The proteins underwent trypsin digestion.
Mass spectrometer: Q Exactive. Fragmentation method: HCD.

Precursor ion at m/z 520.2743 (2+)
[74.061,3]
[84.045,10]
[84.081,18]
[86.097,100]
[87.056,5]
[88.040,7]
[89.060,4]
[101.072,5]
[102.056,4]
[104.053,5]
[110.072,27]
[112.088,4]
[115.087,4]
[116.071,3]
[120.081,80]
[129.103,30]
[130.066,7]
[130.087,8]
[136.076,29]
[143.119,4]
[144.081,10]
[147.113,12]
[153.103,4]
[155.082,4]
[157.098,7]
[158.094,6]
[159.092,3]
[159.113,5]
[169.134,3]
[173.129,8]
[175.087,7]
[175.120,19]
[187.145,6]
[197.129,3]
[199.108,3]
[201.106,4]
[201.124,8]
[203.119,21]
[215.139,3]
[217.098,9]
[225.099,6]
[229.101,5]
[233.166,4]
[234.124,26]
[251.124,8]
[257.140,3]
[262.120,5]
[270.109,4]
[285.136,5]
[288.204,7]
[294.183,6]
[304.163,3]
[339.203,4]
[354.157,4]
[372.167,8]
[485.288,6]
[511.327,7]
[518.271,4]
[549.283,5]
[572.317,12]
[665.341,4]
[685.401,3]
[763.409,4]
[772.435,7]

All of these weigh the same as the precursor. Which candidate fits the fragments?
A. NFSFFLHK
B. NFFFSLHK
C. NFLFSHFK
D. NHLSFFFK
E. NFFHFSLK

NFLFSHFK, listed as C. How many b and y ions does each candidate match? 2 for A, 2 for B, 5 for C, 2 for D and 2 for E.

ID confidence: 99%
Explained peaks: {"147.113": "y1 +K", "294.183": "y2 +F", "518.271": "y4 +SH", "665.341": "y5 +F", "262.120": "b2 +NF", "129.103": "y1-H2O", "130.087": "y1-NH3", "251.124": "y4-NH3++", "87.056": "a1", "234.124": "a2", "225.099": "internal SH", "257.140": "internal HF-CO", "285.136": "internal HF", "354.157": "internal FSH-H2O", "372.167": "internal FSH", "84.081": "immonium K-NH3", "86.097": "immonium L/I", "110.072": "immonium H", "120.081": "immonium F"}